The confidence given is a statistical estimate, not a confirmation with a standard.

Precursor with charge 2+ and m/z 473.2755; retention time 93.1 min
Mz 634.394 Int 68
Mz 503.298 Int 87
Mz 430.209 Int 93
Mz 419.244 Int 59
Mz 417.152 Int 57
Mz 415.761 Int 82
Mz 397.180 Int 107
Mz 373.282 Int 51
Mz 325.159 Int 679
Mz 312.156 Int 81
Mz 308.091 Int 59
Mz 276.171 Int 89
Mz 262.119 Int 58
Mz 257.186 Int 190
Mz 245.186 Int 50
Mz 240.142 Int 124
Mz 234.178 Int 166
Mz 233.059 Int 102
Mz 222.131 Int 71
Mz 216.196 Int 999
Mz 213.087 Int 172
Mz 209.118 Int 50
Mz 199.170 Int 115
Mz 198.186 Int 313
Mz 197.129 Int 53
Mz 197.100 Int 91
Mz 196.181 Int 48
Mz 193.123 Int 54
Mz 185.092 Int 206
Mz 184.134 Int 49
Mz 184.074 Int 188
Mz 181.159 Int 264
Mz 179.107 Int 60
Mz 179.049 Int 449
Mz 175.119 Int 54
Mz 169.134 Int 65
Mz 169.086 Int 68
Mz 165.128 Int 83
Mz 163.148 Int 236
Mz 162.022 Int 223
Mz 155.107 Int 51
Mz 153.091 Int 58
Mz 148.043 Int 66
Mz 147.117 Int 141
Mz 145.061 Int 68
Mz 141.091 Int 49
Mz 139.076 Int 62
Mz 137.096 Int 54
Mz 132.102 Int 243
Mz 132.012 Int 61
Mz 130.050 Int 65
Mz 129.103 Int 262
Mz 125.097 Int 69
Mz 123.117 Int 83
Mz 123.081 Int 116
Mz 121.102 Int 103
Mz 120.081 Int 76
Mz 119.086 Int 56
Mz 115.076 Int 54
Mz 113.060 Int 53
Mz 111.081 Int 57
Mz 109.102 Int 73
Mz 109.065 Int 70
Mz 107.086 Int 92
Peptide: DPVNFKLL - 90%
Mods: none
Formula: C45H72N10O12
Theoretical neutral mass: 944.5331 Da
Precursor error: +3.5 ppm
Cleavages seen: 6 of 7
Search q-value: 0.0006
Precursor neutral mass: 944.536 Da
Residues whose order the peaks leave open: N4-F5
Fragment assignments: 120.081 = imm F, 132.102 = y1, 185.092 = a2, 213.087 = b2, 245.186 = y2, 312.156 = b3, 373.282 = y3, 415.761 = y7++, 634.394 = y5

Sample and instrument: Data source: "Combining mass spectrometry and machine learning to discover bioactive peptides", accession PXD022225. Organism: Mus musculus. Protease treatment was omitted before the peptides were measured. Fragmentation used: HCD.